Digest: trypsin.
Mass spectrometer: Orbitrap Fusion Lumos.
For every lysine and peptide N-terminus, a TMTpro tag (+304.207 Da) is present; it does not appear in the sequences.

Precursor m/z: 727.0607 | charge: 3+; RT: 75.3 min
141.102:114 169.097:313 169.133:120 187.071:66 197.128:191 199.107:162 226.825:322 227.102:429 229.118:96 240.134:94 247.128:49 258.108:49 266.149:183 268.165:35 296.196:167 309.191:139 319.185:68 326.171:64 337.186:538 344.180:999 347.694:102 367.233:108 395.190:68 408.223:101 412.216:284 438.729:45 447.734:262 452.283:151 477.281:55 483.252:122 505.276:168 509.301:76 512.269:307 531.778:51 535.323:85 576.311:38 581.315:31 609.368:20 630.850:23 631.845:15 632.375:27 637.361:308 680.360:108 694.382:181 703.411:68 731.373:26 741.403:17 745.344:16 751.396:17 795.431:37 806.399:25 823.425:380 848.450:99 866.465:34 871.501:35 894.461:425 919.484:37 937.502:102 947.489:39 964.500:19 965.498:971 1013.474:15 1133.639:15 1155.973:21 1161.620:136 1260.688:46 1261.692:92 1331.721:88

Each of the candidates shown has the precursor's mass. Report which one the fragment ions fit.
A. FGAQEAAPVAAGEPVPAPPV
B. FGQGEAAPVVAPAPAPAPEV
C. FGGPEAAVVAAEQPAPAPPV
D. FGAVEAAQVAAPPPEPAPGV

B
Matched b and y ions stand at 2 for A, 17 for B, 2 for C and 2 for D.

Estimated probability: 0.99
What each peak is: y3 = 344.180, b7 = 965.498, internal-APAP = 337.186, internal-PE = 227.102, b6 = 894.461, b5 = 823.425, internal-AP = 169.097, b3 = 637.361, y5 = 512.269, internal-PV = 197.128, internal-PAP = 266.149, b4 = 694.382, internal-PAPAPA = 505.276, internal-PVV = 296.196, internal-PE-CO = 199.107, b1 = 452.283, b9 = 1161.620, internal-PV-CO = 169.133, internal-AP-CO = 141.102, y7 = 680.360, internal-APVV = 367.233, a7 = 937.502, y9 = 848.450, y2-H2O = 229.118, internal-AAP = 240.134, b11 = 1331.721, internal-PVVAPA = 535.323, b2 = 509.301, internal-PAPE = 395.190, internal-GE = 187.071, y3-H2O = 326.171, internal-GEA = 258.108, y2 = 247.128, b10 = 1260.688, b7-H2O = 947.489, a5 = 795.431, y10 = 919.484, internal-APV = 268.165, a6 = 866.465, b5-NH3 = 806.399, a3 = 609.368, y8 = 751.396